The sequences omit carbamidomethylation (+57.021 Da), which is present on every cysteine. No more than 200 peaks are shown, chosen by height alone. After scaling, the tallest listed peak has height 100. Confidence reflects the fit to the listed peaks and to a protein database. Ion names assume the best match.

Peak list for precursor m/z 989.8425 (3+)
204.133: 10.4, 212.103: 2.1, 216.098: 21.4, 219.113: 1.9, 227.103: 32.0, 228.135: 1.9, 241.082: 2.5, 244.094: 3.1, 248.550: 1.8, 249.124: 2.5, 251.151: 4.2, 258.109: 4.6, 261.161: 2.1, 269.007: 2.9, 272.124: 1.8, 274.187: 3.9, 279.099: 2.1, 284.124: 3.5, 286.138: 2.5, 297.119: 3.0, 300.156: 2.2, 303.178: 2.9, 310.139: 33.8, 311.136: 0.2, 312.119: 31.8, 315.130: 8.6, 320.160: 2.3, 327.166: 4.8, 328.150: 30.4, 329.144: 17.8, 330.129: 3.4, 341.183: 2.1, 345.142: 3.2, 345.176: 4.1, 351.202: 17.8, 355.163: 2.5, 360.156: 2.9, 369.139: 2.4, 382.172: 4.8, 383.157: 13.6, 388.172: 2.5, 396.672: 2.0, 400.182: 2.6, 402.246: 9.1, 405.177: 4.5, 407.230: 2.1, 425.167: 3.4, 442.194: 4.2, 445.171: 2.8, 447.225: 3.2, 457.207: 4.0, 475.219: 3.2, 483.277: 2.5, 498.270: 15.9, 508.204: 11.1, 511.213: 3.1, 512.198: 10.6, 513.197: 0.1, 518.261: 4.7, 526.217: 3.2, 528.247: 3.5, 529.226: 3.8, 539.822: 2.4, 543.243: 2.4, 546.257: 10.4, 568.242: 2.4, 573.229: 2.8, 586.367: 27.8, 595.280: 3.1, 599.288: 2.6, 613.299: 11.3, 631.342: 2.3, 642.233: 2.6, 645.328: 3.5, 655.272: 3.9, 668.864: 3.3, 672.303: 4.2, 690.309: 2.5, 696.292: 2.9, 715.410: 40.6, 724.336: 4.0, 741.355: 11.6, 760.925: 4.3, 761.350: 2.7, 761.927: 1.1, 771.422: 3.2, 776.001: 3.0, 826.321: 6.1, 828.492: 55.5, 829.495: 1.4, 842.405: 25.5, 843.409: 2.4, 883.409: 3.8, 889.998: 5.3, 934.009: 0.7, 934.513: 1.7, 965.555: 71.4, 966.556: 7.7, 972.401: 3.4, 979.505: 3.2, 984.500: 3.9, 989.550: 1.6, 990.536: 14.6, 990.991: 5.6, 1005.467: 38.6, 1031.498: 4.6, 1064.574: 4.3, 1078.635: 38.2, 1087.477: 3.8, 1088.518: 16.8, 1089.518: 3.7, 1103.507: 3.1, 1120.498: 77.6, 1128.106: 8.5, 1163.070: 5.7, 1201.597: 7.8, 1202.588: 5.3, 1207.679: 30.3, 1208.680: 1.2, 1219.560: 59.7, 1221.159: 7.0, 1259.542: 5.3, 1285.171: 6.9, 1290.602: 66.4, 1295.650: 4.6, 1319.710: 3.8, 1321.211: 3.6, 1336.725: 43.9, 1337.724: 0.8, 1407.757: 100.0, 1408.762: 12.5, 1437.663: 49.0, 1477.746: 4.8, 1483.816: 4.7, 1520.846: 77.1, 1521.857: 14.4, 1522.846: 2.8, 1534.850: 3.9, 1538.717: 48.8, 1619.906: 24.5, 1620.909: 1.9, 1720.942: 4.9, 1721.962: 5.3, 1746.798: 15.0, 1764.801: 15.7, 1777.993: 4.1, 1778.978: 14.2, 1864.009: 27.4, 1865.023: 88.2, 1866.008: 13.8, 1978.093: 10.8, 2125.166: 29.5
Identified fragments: 228.135 is QV internal, 251.151 is LH internal, 258.109 is QE internal, 261.161 is FI internal, 272.124 is AEA internal, 274.187 is y2, 297.119 is EGQ-H2O internal, 311.136 is b3-H2O, 312.119 is b3-NH3, 315.130 is EGQ internal, 329.144 is b3, 330.129 is EAE internal, 345.176 is SGTV internal, 382.172 is b4-H2O, 383.157 is b4-NH3, 400.182 is b4, 402.246 is y3, 405.177 is QEF internal, 483.277 is y8++, 511.213 is b5-H2O, 512.198 is b5-NH3, 513.197 is b5-NH3 isotope, 518.261 is QEFI internal, 529.226 is b5, 539.822 is y9++, 568.242 is b6-H2O, 586.367 is y5, 668.864 is y11++, 696.292 is b7-H2O, 715.410 is y6, 760.925 is y13++, 826.321 is b8-NH3, 828.492 is y7, 829.495 is y7 isotope, 965.555 is y8, 966.556 is y8 isotope, 972.401 is b9-H2O, 1078.635 is y9, 1103.507 is b10, 1207.679 is y10, 1208.680 is y10 isotope, 1336.725 is y11, 1337.724 is y11 isotope, 1407.757 is y12, 1408.762 is y12 isotope, 1520.846 is y13, 1521.857 is y13 isotope, 1619.906 is y14, 1620.909 is y14 isotope, 1720.942 is y15, 1777.993 is y16, 1865.023 is y17, 1978.093 is y18, 2125.166 is y19
Leading candidate: QAEAEGQEFISGTVIAEELHLEAIQVR, confident, 99%
Elemental formula: C129H207N35O45; Calculated mass: 2966.4985 Da; Precursor error: +2.4 ppm; Share of listed intensity explained: 48%; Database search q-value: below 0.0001
Probable co-eluting peptide: TNPETFAVDYTQDFFGK, charge 2, m/z 990.45; its peaks: 204.133 is y2, 216.098 is b2, 351.202 is y3, 442.194 is b4, 498.270 is y4, 543.243 is b5, 613.299 is y5, 690.309 is b6, 741.355 is y6, 761.350 is b7, 842.405 is y7, 1005.467 is y8, 1120.498 is y9, 1219.560 is y10, 1290.602 is y11, 1437.663 is y12, 1538.717 is y13, 1764.801 is y15

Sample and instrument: Sample details: organism: Treponema phagedenis; material: cell pellet. The digestion used trypsin. MS/MS acquired on Q Exactive.